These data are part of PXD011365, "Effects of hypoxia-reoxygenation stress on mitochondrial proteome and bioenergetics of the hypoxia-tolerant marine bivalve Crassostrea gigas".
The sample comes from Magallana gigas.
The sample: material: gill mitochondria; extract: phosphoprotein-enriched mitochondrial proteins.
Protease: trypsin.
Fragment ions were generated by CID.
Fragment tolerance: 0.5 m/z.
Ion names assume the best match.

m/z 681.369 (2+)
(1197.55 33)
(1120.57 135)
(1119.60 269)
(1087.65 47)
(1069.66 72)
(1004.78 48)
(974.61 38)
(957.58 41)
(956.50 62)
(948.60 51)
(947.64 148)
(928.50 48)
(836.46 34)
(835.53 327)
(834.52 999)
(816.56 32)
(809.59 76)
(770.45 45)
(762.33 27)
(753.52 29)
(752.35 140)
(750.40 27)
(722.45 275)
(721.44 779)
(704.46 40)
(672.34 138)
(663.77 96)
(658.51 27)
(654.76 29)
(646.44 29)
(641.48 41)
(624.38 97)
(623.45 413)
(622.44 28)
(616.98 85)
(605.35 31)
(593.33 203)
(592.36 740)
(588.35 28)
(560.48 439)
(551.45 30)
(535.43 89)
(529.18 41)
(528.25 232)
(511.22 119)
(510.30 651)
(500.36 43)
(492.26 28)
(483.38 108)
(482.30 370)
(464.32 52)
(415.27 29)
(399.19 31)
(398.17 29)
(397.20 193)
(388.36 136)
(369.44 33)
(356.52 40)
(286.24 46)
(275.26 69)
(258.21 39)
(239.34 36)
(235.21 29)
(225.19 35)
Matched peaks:
b2-H2O 225.19
y2-NH3 258.21
y2 275.26
y3 388.36
b4-H2O 397.20
b4 415.27
a5 500.36
b5-H2O 510.30
b5 528.25
b5 iso1 529.18
y4 535.43
y10²⁺ 560.48
y5 592.36
y5 iso1 593.33
y11²⁺ 616.98
b6-H2O 623.45
b6 641.48
precursor-H2O²⁺ 672.34
y6-NH3 704.46
y6 721.44
y6 iso1 722.45
b7-H2O 752.35
b7 770.45
b8-H2O 809.59
y7-H2O 816.56
y7 834.52
y7 iso1 835.53
y8 947.64
y8 iso1 948.60
b9-H2O 956.50
b9 974.61
b10-H2O 1069.66
b10 1087.65
y10 1119.60
y10 iso1 1120.57
Best hit: ELN[+0.9840]GILEGFLQK
Certainty: 0.98
PTMs: deamidation on N3
Formula: C62H100N14O20
Intensity explained: 82%
Backbone bonds with an ion: 9 of 11
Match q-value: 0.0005
Precursor neutral mass: 1360.723 Da